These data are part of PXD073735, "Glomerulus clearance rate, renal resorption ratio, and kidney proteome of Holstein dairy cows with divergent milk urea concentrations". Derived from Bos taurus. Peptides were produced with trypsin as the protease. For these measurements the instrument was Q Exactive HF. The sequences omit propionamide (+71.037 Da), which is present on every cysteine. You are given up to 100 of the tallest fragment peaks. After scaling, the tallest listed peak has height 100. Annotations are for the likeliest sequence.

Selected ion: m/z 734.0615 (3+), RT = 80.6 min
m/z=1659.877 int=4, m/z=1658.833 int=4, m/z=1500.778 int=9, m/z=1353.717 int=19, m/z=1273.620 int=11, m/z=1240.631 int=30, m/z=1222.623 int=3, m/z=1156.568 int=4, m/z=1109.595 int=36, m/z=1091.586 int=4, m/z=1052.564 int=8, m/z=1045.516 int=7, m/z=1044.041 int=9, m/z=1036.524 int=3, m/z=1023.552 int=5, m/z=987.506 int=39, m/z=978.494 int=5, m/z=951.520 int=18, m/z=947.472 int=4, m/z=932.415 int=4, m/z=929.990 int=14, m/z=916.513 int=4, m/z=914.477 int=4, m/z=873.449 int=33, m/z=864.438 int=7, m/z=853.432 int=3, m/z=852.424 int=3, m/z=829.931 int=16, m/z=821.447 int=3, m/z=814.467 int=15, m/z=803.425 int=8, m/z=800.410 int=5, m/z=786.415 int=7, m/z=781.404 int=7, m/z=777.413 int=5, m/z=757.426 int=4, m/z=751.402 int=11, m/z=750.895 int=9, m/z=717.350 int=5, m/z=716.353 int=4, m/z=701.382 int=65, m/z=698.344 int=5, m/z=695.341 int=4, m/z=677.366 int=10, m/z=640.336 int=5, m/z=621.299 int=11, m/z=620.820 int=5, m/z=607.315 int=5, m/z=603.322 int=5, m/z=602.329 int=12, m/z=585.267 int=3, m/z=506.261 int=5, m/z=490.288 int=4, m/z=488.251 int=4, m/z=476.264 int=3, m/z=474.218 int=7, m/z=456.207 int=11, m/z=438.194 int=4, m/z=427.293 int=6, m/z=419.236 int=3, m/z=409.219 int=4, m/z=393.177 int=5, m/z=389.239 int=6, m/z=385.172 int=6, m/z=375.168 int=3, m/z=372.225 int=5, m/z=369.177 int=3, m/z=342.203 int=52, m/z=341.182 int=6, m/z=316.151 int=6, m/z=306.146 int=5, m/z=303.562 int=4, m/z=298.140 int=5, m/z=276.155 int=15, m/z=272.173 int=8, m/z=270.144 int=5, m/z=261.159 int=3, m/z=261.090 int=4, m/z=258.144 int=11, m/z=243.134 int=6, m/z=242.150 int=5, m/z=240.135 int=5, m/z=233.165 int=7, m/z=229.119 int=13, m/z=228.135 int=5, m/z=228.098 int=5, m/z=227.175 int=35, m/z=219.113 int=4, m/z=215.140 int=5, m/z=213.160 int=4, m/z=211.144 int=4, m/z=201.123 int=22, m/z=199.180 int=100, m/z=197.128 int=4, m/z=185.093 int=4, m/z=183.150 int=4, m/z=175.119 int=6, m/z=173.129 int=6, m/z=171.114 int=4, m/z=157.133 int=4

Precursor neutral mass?
Take the m/z, subtract 1.00728, multiply what remains by 3, and you get 2199.163 Da.

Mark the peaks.
276.155 y_2 | 389.239 y_3 | 490.288 y_4 | 701.382 y_6 | 814.467 y_7 | 951.520 y_8 | 476.264 y_8²⁺ | 1052.564 y_9 | 1109.595 y_10 | 1240.631 y_11 | 620.820 y_11²⁺ | 1353.717 y_12 | 677.366 y_12²⁺ | 1500.778 y_13 | 750.895 y_13²⁺ | 786.415 y_14²⁺ | 829.931 y_15²⁺ | 873.449 y_16²⁺ | 929.990 y_17²⁺ | 987.506 y_18²⁺ | 1044.041 y_19²⁺ | 227.175 b_2 | 342.203 b_3 | 1091.586 b_10 | 258.144 y_2-H2O | 1222.623 y_11-H2O | 777.413 y_14-H2O²⁺ | 864.438 y_16-H2O²⁺ | 978.494 y_18-H2O²⁺ | 199.180 a_2 | 173.129 int LS-CO | 183.150 int LP-CO | 197.128 int TI-H2O | 201.123 int LS | 211.144 int LP | 215.140 int TI | 219.113 int AF | 229.119 int LD | 233.165 int FL-CO | 243.134 int IE | 261.159 int FL | 298.140 int DLS-H2O | 306.146 int SAF | 316.151 int DLS | 393.177 int SSAF | 409.219 int GTHL | 751.402 y_13²⁺ isotope

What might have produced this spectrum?
ILDLSSAFLMGTHLPNTIEK
Certainty: 0.99
Alternative assignments: none in contention

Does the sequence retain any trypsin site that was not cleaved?
None.

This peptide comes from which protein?
Mitochondrial intermediate peptidase (MIPEP, A0AAA9SQY1), residues 344 to 363.